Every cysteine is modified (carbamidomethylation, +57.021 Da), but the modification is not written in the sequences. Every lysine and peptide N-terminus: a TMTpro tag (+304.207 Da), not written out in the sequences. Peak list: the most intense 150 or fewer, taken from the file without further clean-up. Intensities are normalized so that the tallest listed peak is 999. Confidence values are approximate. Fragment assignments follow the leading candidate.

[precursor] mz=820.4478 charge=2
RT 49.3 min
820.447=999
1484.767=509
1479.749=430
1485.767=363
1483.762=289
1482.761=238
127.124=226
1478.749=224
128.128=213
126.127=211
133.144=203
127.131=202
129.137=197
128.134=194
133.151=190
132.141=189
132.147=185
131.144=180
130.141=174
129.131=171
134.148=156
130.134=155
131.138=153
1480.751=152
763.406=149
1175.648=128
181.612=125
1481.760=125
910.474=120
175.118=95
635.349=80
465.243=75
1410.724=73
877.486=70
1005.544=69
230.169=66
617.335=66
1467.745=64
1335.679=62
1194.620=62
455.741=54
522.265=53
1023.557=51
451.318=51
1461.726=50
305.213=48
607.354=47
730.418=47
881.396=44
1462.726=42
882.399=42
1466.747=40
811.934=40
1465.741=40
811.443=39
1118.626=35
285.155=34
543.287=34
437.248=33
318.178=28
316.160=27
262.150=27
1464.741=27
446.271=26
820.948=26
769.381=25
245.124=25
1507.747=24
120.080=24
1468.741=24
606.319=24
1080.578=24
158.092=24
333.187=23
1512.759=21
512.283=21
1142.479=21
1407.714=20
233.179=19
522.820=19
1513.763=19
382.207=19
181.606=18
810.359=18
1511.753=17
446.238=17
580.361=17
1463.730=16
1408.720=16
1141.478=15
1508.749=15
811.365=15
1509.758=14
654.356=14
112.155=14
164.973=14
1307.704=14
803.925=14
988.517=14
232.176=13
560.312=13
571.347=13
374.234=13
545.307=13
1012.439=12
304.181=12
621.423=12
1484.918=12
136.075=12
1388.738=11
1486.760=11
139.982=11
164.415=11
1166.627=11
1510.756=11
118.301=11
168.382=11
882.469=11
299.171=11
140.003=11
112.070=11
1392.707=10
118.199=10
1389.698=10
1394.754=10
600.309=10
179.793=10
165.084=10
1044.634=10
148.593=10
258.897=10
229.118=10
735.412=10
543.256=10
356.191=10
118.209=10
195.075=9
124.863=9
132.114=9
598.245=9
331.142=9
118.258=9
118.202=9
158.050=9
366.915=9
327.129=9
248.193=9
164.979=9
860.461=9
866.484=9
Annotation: 175.118 -> y1 +R; 262.150 -> y2 +S; 333.187 -> y3 +A; 446.271 -> y4 +I; 560.312 -> y5 +N; 617.335 -> y6 +G; 730.418 -> y7 +L; 877.486 -> y8 +F; 1005.544 -> y9 +Q; 1118.626 -> y10 +L; 1175.648 -> y11 +G; 465.243 -> b1 +C; 522.265 -> b2 +G; 635.349 -> b3 +L; 763.406 -> b4 +Q; 910.474 -> b5 +F; 1023.557 -> b6 +L; 1080.578 -> b7 +G; 1194.620 -> b8 +N; 1307.704 -> b9 +I; 158.092 -> y1-NH3; 245.124 -> y2-NH3; 316.160 -> y3-NH3; 543.287 -> y5-NH3; 600.309 -> y6-NH3; 860.461 -> y8-NH3; 988.517 -> y9-NH3; 437.248 -> a1; 607.354 -> a3; 735.412 -> a4; 1166.627 -> a8; 811.443 -> precursor-H2O^2+; 811.934 -> precursor-NH3^2+; 820.447 -> precursor^2+; 285.155 -> internal-LGN; 299.171 -> internal-GLQ; 318.178 -> internal-FLG; 356.191 -> internal-GNIA; 446.238 -> internal-GLQF; 120.080 -> immonium F; 305.213 -> cleaved tag; 126.127 -> reporter; 127.124 -> reporter; 127.131 -> reporter; 128.128 -> reporter; 128.134 -> reporter; 129.131 -> reporter; 129.137 -> reporter; 130.134 -> reporter; 130.141 -> reporter; 131.138 -> reporter; 131.144 -> reporter; 132.141 -> reporter; 132.147 -> reporter; 133.144 -> reporter; 133.151 -> reporter; 134.148 -> reporter; 820.948 -> precursor^2+ isotope
Assignment: CGLQFLGNIASR 0.99
PTMs: only the fixed ones
Formula: C65[13C]7H119N19[15N]2O20S
Calculated monoisotopic mass: 1638.8837 Da
Explained intensity: 59%
Cleavages seen: 11 of 11
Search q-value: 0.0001
Source protein: Ataxin-10 (ATXN10, Q9UBB4)
Measured neutral mass: 1638.881 Da
Residues whose order the peaks leave open: none

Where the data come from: The biological source of the sample is Homo sapiens. The sample: material: Merkel cell carcinoma cells. The proteins were cleaved with trypsin. The measurements used Orbitrap Eclipse as the mass spectrometer and HCD for fragmentation.